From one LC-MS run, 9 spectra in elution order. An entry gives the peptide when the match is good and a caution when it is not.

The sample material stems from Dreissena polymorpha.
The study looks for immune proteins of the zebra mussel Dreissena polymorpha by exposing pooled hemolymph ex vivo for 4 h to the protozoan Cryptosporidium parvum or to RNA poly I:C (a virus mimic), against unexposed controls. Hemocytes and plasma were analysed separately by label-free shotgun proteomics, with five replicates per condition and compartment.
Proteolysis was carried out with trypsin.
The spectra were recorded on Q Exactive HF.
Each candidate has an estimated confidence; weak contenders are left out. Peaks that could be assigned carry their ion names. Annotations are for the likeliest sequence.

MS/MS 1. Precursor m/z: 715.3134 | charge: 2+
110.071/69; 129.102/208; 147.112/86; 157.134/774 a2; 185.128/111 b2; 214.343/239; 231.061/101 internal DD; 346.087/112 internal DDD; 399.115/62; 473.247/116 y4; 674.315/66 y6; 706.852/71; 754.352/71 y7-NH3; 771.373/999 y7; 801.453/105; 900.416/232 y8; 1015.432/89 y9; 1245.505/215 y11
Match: AIDDDEPNSPNSR (almost certain)
Molecular formula: C56H88N18O26
Neutral mass: 1428.612 Da
Order taken from the database: A1-I2, N8-S9, P10-R13

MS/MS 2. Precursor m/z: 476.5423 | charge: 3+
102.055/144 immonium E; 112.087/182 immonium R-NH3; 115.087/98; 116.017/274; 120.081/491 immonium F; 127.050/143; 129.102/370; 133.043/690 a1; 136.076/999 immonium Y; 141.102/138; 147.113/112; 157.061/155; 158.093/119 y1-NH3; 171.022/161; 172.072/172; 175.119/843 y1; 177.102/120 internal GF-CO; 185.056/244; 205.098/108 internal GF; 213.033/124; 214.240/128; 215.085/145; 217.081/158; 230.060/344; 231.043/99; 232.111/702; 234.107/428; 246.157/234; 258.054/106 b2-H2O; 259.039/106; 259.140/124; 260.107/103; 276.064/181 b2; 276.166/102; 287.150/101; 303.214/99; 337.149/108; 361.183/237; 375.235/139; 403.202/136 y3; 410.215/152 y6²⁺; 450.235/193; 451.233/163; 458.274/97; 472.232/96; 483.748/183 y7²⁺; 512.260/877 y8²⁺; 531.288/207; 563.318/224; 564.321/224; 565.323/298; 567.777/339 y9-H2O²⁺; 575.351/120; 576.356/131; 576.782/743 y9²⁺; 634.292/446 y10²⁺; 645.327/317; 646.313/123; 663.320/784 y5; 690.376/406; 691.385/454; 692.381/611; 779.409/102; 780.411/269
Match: C[+57.0215]DEGFRPYNNR (almost certain)
Molecular formula: C59H86N20O20S
Neutral mass: 1426.605 Da
Order taken from the database: P7-Y8

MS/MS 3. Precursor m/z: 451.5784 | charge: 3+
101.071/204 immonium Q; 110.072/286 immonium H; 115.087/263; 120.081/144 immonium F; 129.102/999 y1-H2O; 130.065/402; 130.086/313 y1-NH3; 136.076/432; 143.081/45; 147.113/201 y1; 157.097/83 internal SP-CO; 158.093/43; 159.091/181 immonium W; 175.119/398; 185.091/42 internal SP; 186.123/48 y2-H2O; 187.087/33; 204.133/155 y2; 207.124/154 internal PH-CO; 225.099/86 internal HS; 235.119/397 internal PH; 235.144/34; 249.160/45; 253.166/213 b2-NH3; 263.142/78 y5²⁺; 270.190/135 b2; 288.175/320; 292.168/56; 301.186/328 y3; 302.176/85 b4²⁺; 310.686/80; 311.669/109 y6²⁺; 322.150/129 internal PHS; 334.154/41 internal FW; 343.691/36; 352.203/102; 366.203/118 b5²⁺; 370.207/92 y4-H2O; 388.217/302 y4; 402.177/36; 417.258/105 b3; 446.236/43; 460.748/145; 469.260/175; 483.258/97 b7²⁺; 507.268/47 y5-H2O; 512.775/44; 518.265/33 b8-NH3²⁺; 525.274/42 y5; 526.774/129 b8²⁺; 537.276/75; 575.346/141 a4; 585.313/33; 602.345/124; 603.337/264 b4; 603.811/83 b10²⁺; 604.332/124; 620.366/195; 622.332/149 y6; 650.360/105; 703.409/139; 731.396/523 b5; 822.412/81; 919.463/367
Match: LRFWQPHSPGK (almost certain)
Molecular formula: C64H93N19O14
Neutral mass: 1351.713 Da
Order taken from the database: L1-R2

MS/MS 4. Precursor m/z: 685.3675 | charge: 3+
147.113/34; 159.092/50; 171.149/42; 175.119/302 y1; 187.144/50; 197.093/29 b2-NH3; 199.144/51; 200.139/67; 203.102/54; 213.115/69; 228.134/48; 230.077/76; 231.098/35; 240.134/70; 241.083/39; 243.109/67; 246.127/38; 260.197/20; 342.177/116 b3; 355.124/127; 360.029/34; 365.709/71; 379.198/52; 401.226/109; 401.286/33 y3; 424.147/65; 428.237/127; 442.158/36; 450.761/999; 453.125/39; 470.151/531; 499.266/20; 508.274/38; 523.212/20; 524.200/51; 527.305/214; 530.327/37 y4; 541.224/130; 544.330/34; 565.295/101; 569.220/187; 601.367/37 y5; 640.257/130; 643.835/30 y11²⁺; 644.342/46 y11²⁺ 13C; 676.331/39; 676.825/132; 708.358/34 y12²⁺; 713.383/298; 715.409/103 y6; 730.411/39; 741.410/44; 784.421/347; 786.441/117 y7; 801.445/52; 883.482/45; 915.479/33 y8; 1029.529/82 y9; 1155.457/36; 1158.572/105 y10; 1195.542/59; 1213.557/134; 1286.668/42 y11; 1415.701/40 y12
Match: VNQVVVEKENEANAELIR (about even); else VNQVVVEKENEANAELLR (about even)
Neutral mass: 2053.081 Da

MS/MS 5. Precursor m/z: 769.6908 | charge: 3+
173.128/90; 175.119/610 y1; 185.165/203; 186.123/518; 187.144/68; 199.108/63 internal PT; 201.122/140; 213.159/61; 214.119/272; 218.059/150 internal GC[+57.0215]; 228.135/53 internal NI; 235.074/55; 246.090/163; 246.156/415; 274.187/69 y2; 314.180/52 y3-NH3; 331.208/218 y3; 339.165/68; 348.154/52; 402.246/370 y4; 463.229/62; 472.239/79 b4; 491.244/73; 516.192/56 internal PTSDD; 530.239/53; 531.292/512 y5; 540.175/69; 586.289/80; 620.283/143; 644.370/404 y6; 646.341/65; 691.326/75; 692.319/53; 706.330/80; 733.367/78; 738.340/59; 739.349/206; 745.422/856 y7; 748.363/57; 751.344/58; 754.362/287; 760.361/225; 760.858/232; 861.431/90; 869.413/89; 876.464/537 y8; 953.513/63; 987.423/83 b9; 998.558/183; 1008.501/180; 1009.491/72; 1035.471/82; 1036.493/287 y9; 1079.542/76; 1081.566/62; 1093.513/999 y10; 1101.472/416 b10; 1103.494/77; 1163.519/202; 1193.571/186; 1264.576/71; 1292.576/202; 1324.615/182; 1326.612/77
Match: IKDDPTSDDNIGC[+57.0215]MTLEAGVR (almost certain)
Molecular formula: C93H155N27O37S2
Neutral mass: 2306.051 Da
Order taken from the database: I1-D4, P5-D9

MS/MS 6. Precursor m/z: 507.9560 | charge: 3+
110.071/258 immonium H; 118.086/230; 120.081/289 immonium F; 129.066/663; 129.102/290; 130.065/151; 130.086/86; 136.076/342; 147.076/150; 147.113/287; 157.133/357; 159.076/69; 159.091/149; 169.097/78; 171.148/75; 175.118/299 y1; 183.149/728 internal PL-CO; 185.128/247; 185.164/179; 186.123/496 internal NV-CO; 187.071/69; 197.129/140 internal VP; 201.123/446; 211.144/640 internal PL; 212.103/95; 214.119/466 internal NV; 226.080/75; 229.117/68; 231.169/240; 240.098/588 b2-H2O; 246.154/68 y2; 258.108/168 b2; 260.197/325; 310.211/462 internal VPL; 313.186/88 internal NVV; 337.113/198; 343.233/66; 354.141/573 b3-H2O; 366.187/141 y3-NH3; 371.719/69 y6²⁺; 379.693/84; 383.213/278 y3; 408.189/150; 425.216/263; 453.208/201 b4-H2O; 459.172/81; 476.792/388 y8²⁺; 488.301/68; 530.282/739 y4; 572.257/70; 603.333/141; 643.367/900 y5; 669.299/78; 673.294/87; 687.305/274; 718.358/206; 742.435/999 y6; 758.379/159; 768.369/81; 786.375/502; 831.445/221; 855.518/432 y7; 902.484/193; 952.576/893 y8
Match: EQNVVPLVIFHAR (almost certain)
Molecular formula: C70H112N20O18
Neutral mass: 1520.846 Da
Order taken from the database: E1-Q2, N3-V5

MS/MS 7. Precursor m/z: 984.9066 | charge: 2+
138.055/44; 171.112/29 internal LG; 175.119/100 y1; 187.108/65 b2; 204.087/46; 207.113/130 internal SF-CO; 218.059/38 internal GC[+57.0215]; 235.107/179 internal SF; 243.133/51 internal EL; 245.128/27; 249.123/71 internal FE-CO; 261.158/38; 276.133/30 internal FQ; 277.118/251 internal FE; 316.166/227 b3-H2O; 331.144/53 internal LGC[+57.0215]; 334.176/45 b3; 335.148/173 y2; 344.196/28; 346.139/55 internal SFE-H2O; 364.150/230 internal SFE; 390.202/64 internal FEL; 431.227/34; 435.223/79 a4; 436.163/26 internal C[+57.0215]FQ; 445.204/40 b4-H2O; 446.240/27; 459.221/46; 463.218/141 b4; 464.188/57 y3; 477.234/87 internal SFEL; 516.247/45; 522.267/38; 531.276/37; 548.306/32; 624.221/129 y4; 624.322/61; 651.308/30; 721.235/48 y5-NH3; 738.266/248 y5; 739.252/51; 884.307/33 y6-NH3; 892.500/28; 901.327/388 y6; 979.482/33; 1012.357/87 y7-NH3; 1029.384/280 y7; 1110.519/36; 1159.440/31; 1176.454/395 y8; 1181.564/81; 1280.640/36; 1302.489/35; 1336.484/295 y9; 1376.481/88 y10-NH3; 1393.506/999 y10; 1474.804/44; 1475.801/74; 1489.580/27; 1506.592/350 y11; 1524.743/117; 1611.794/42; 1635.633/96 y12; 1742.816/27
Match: VSFELGC[+57.0215]FQYNC[+57.0215]EC[+57.0215]R (almost certain)
Molecular formula: C83H121N23O27S3
Neutral mass: 1967.799 Da
Order taken from the database: V1-S2
Probable co-eluting peptide: KVMSPFVAMTNIENFNK/2 at m/z 985.50, with y2 261.158, b4 446.240, y4 522.267, y5 651.308, y8 979.482, y9 1110.519, y10 1181.564, y13 1524.743, y15 1742.816

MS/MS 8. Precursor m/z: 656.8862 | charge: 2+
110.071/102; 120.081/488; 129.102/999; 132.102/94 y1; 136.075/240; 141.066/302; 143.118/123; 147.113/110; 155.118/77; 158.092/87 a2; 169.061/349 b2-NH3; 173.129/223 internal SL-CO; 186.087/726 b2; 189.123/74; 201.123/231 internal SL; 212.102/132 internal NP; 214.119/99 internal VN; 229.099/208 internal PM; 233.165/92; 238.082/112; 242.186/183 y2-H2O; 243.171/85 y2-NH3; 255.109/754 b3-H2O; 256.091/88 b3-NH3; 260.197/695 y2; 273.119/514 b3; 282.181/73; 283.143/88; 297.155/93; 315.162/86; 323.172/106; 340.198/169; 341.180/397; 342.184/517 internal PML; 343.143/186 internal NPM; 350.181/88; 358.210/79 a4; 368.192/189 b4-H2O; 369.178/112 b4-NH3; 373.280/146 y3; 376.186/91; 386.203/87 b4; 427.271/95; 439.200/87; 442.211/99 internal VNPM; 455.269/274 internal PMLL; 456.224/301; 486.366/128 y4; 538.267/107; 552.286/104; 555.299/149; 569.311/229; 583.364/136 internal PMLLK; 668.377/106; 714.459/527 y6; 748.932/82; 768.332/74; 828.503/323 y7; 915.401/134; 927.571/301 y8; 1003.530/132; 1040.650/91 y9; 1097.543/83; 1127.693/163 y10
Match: ANSLVNPMLLKL (almost certain)
Molecular formula: C59H105N15O16S
Neutral mass: 1311.758 Da
Order taken from the database: A1-N2, P7-M8

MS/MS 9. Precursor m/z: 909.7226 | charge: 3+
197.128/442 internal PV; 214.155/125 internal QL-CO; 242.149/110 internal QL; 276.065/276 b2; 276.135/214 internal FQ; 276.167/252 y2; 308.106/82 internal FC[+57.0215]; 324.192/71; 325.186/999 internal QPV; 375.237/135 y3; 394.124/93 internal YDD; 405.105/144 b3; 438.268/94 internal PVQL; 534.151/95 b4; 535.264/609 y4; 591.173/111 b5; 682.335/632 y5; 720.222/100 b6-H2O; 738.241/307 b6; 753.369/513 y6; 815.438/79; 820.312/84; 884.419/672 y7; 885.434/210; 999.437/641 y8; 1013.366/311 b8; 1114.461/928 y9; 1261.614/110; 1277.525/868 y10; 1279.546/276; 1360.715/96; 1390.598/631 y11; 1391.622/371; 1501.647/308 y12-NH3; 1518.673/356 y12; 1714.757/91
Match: C[+57.0215]DEEGFFQPVQLYDDMAFC[+57.0215]VTR (almost certain)
Molecular formula: C119H171N29O39S3
Neutral mass: 2726.146 Da
Order taken from the database: C1-D2, F7-Q8, P9-V10, T21-R22